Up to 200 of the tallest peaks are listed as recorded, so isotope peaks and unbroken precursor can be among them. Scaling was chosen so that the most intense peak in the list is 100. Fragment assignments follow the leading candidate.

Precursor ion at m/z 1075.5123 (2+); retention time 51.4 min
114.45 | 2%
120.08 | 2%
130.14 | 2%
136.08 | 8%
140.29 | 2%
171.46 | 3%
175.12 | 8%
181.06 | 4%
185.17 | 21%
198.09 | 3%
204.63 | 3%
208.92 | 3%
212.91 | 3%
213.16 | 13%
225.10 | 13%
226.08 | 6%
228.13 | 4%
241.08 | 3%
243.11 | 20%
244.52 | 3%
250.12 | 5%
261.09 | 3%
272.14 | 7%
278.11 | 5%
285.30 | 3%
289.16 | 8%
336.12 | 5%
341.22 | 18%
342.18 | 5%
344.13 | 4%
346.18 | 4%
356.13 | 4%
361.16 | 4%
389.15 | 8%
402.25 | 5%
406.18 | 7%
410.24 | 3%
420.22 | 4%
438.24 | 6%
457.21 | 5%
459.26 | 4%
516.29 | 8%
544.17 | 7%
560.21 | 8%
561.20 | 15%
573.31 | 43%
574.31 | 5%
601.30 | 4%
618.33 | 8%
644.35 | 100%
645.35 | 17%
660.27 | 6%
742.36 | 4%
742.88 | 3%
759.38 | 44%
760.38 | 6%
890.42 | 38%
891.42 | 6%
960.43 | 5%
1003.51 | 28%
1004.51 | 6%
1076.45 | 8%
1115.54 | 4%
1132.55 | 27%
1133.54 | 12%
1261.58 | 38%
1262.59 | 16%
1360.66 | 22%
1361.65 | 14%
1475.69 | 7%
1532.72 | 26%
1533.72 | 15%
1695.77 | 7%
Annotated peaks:
175.12 y1 +R
289.16 y2 +N
402.25 y3 +I
516.29 y4 +N
573.31 y5 +G
644.35 y6 +A
759.38 y7 +D
890.42 y8 +M
1003.51 y9 +L
1132.55 y10 +E
1261.58 y11 +E
1360.66 y12 +V
1475.69 y13 +D
1532.72 y14 +G
1695.77 y15 +Y
213.16 b2 +LV
341.22 b3 +Q
618.33 b5 +NY
272.14 y2-17
742.36 y7-17
1115.54 y10-17
960.43 y17-18^2
438.24 b4-17
601.30 b5-17
185.17 a2
228.13 int(VQ)
243.11 int(QN)
250.12 int(NY-28)
278.11 int(NY)
336.12 int(YGD)
342.18 int(VQN)
406.18 int(QNY)
136.08 imm Y
574.31 y5 isotope
645.35 y6 isotope
760.38 y7 isotope
891.42 y8 isotope
1004.51 y9 isotope
1262.59 y11 isotope
1361.65 y12 isotope
1533.72 y14 isotope
Top candidate: LVQNYGDVEELMDAGNINR
Probability correct: 99%
Modified residues: none
Calculated monoisotopic mass: 2149.0110 Da
Precursor mass error: -0.4 ppm
Bonds covered: 17 of 18
Species: Homo sapiens
Measured neutral mass: 2149.010 Da

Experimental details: The sample under study is from Homo sapiens. Fragmented using HCD.